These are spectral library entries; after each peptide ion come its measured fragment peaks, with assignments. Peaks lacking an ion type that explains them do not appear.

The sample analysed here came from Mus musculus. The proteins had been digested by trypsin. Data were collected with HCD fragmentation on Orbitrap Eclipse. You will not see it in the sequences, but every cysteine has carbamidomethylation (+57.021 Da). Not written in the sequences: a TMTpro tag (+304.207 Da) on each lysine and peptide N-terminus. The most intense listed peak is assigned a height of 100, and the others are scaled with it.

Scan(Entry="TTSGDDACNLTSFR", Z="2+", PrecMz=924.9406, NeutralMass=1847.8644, peaks=[(175.119,14,"y1"),(305.215,7,"intact tag"),(406.262,18,"b1"),(409.220,7,"y3"),(507.310,6,"b2"),(510.267,7,"y4"),(594.343,7,"b3"),(623.352,8,"y5"),(720.369,6,"y6-17"),(737.395,7,"y6"),(766.391,12,"b5"),(881.417,26,"b6"),(915.934,11,"precursor-18(2+)"),(952.455,14,"b7"),(968.462,100,"y8"),(1083.489,60,"y9"),(1112.486,5,"b8"),(1226.529,11,"b9"),(1255.537,11,"y11"),(1342.569,16,"y12"),(1443.618,23,"y13")])
Assignment confidence: 0.99

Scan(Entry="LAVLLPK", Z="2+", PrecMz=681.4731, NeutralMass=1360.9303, peaks=[(284.197,3,"internal-AVL"),(305.215,12,"intact tag"),(390.304,10,"a1"),(418.299,27,"b1"),(451.320,12,"y1"),(461.341,2,"a2"),(489.336,30,"b2"),(548.373,100,"y2"),(560.409,5,"a3"),(588.404,43,"b3"),(643.448,2,"y3-18"),(661.457,18,"y3"),(673.493,3,"a4"),(701.488,56,"b4"),(774.541,13,"y4"),(786.578,3,"a5"),(814.572,42,"b5"),(873.608,5,"y5"),(944.645,9,"y6")])
Assignment confidence: 0.99

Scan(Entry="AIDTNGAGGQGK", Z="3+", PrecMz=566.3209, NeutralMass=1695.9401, peaks=[(115.050,4,"internal-GG"),(186.087,7,"internal-GQ"),(226.164,5,"y1(2+)"),(243.109,6,"internal-NGA"),(254.674,5,"y2(2+)"),(305.214,9,"intact tag"),(310.190,7,"y3-17(2+)"),(338.701,5,"y4-17(2+)"),(376.252,28,"b1"),(451.320,27,"y1"),(489.336,33,"b2"),(508.341,100,"y2"),(604.363,55,"b3"),(619.373,13,"y3-17"),(636.400,11,"y3"),(687.400,11,"b4-18"),(693.421,13,"y4"),(705.410,26,"b4"),(733.417,7,"y5-17"),(750.443,32,"y5"),(819.453,12,"b5"),(876.474,21,"b6"),(919.516,6,"a7"),(930.485,5,"b7-17"),(947.511,14,"b7"),(1004.534,5,"b8"),(1061.555,4,"b9")])
Assignment confidence: 0.99